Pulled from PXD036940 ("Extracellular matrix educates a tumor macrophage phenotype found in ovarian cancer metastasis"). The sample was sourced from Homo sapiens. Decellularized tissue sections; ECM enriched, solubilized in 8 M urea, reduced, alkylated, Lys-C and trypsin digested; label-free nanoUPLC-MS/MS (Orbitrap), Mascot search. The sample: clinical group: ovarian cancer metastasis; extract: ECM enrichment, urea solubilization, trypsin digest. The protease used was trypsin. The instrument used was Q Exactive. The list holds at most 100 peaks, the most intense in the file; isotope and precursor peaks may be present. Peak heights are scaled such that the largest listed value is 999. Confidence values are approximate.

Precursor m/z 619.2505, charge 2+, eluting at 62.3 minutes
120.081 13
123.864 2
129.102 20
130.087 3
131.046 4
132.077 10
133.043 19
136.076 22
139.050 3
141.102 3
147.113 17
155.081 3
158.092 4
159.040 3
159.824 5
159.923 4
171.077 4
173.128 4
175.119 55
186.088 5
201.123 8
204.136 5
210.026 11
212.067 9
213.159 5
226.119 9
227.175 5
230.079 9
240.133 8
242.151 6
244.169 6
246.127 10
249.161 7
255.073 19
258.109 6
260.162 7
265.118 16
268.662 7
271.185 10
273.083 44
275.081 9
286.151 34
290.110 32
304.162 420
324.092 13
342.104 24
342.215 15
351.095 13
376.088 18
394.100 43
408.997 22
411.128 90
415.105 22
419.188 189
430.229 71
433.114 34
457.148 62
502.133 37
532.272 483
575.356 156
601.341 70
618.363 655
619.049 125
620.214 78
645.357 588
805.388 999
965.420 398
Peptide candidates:
- [+43.0058]-DNC[+57.0215]C[+57.0215]ILDER (85%)
Modified residues: carbamylation on the N-terminus, carbamidomethylation on C3 and carbamidomethylation on C4 | Formula: C46H76N16O20S2 | Calculated monoisotopic mass: 1236.4863 Da | Intensity explained: 65% | From protein: Fibrinogen gamma chain (FGG, P02679) | Location: 32-40 | Protein's organism: Homo sapiens
Peak assignments: 131.046 -> a1, 133.043 -> imm(C(cam)), 158.092 -> y1-NH3, 159.040 -> b1, 175.119 -> y1, 227.175 -> internal-IL, 255.073 -> b2-H2O, 273.083 -> b2, 275.081 -> internal-NC[+57.0215], 286.151 -> y2-H2O, 304.162 -> y2, 415.105 -> b3-H2O, 419.188 -> y3, 433.114 -> b3, 532.272 -> y4, 645.357 -> y5, 805.388 -> y6, 965.420 -> y7